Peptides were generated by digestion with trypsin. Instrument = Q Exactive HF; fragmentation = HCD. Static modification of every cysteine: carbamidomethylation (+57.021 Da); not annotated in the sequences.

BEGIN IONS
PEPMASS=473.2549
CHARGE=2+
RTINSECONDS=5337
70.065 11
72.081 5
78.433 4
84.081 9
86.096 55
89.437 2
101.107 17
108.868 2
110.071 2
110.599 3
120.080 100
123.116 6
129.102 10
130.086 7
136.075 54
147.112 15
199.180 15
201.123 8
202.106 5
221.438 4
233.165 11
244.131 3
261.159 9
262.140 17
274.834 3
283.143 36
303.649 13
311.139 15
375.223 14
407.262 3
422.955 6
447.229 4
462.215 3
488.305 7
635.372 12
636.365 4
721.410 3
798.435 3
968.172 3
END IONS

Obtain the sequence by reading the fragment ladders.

Neutral mass 944.495 Da (precursor m/z 473.2549, 2+).

The y-ion series, read from the C-terminus, with a start of 19.018 (water plus a proton):
y1 147.112: +128.094 = K
y2 262.140: +115.028 = D
y3 375.223: +113.083 = L/I
y4 488.305: +113.082 = L/I
y5 635.372: +147.067 = F
y6 798.435: +163.063 = Y
Subtract the last y ion from the whole peptide (MH+): 147.07 = F

Matched peptide: FYFLLDK. Calculated mass: 944.501 Da. The masses do not tell L from I, so that choice is not read from the ladders.

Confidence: 99%
Peak labels:
| m/z | ion |
|---|---|
| 147.112 | y1 |
| 262.140 | y2 |
| 375.223 | y3 |
| 488.305 | y4 |
| 635.372 | y5 |
| 798.435 | y6 |
| 311.139 | b2 |
| 129.102 | y1-18 |
| 130.086 | y1-17 |
| 244.131 | y2-18 |
| 283.143 | a2 |
| 233.165 | internal-FL-28 |
| 261.159 | internal-FL |
| 84.081 | immonium K-17 |
| 86.096 | immonium L/I |
| 101.107 | immonium K |
| 120.080 | immonium F |
| 136.075 | immonium Y |